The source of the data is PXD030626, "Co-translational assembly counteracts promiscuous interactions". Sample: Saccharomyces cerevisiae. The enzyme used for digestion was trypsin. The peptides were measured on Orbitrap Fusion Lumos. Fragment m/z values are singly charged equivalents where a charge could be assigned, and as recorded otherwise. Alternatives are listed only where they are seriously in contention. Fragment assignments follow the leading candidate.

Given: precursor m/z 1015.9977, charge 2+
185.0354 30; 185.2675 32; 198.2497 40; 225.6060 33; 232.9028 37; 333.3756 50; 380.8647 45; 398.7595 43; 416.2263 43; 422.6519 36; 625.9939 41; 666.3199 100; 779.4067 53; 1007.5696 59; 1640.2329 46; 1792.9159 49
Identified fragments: [(666.3199, "b6"), (779.4067, "b7 +L")]
Proposed peptide: DLHGKDLASATNYVEGNAR, probability 0.60
Measured neutral mass: 2029.981 Da